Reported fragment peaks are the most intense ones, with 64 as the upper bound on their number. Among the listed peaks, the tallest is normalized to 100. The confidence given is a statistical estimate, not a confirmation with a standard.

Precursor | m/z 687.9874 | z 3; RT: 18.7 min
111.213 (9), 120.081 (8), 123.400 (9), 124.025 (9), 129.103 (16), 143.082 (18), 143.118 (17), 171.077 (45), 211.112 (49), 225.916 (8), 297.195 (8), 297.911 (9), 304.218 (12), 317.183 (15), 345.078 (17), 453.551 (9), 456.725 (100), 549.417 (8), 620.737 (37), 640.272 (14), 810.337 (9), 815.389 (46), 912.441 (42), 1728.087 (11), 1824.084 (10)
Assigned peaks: 317.183: y3 +P[+15.9949]GK, 815.389: y9, 912.441: y10 +P, 456.725: y10++, 129.103: y1-H2O, 143.118: a2, 143.082: int. P[+15.9949]G-CO, 171.077: int. P[+15.9949]G
Sequences that fit: {"GLP[+15.9949]GPP[+15.9949]GSNGNP[+15.9949]GPP[+15.9949]GPSGSP[+15.9949]GK": 0.30}
Precursor neutral mass: 2060.940 Da

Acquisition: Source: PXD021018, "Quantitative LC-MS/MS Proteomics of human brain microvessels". Derived from Homo sapiens. Recorded for this sample: material: brain microvessels; extract: tryptic peptides (FASP). The sample was digested using trypsin. Data were collected with HCD fragmentation on Q Exactive HF.